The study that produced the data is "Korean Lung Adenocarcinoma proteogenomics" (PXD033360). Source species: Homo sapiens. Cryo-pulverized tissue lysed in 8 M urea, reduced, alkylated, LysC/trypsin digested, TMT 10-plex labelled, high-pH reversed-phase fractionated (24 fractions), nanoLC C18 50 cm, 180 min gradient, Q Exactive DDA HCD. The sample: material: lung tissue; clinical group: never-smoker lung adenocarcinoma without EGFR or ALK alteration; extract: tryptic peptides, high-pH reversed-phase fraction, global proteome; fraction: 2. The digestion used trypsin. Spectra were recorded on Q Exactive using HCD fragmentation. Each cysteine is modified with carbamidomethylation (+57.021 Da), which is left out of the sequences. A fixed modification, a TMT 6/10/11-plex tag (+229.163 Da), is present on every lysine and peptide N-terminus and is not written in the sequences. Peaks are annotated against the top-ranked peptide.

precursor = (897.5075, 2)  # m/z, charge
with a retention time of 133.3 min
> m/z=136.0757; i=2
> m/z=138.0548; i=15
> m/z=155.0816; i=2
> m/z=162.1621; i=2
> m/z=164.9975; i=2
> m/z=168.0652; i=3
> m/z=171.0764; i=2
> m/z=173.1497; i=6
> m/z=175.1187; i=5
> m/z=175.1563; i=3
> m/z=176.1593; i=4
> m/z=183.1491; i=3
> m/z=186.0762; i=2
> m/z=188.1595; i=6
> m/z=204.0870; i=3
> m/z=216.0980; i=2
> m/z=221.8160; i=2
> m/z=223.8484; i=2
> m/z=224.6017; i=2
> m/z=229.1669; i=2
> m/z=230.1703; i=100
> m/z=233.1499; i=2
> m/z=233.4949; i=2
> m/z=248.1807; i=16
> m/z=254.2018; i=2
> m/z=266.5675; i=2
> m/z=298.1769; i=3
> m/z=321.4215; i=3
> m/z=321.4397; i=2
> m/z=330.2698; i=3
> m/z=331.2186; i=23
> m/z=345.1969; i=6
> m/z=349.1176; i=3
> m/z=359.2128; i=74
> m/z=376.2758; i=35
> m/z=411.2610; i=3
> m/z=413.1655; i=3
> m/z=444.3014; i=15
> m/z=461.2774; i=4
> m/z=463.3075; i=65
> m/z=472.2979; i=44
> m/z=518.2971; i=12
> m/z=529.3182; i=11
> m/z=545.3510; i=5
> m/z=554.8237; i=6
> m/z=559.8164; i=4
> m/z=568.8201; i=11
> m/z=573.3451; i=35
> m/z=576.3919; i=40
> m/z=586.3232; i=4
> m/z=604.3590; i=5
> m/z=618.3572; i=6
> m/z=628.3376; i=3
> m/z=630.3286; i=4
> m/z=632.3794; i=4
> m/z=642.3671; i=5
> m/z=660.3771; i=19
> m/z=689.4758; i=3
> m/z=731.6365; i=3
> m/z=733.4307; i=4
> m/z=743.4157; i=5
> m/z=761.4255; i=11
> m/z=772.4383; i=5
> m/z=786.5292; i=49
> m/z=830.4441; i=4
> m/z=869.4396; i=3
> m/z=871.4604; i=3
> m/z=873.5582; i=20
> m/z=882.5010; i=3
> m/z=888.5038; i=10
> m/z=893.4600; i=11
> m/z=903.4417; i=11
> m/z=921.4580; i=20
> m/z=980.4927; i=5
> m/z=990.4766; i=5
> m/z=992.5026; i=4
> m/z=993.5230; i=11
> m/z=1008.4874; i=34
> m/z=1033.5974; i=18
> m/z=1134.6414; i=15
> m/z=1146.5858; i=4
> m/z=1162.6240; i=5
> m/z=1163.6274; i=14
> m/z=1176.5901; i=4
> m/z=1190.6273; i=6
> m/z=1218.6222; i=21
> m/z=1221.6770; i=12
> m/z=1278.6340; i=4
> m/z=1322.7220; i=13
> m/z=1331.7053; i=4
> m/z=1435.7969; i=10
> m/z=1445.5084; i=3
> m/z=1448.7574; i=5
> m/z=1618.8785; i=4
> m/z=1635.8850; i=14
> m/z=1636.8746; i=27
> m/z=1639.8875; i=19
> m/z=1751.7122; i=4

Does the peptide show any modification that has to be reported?
The answer is no.

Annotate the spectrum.
mz,ion
376.28,y1
463.31,y2
576.39,y3
689.48,y4
786.53,y5
873.56,y6
1033.60,y7
1134.64,y8
1221.68,y9
1322.72,y10
1435.80,y11
359.21,b1
472.30,b2
573.35,b3
660.38,b4
761.43,b5
921.46,b6
1008.49,b7
1218.62,b9
1331.71,b10
642.37,b4-H2O
743.42,b5-H2O
903.44,b6-H2O
990.48,b7-H2O
331.22,a1
444.30,a2
545.35,a3
632.38,a4
733.43,a5
893.46,a6
980.49,a7
1190.63,a9
888.50,parent-H2O++
298.18,int SPI
349.12,int STC
411.26,int SPII
230.17,intact tag

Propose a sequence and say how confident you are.
ELTSTCSPIISK 99%